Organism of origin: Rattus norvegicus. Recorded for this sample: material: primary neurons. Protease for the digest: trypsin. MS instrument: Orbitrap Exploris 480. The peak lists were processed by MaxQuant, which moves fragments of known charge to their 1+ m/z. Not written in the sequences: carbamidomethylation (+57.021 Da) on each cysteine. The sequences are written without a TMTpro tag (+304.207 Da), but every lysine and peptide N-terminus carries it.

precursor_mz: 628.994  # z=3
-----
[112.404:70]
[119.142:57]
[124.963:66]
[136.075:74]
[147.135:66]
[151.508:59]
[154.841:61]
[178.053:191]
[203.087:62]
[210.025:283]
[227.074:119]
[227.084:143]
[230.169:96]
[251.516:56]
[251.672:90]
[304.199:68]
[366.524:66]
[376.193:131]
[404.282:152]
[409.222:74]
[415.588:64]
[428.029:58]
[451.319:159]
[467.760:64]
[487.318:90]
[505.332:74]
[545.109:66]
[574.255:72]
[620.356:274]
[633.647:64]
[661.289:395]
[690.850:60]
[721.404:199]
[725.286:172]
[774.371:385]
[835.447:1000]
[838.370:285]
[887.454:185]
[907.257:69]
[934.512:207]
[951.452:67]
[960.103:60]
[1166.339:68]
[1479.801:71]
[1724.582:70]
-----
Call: VTDTNVILSM[Oxidation]DNSR
Probability: 99%
Close rivals: none in contention
Elemental formula: C71[13C]7H134N20[15N]2O29S
Calculated monoisotopic mass: 1883.9583 Da
Matched intensity: 59%
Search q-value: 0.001
From protein: Keratin, type II cytoskeletal 2 epidermal (KRT2, P35908)
Cleavage: one end was not made by the enzyme
Order taken from the database: S9-D11, N12-R14
Annotated peaks: 835.447 [b5], 661.289 [y6-CH4SO], 774.371 [y7-CH4SO], 838.370 [y7], 620.356 [b3], 934.512 [b6], 721.404 [b4], 887.454 [y8-CH4SO], 725.286 [y6], 404.282 [b1], 376.193 [y3], 487.318 [b2-H2O], 505.332 [b2], 574.255 [y5-CH4SO], 951.452 [y8]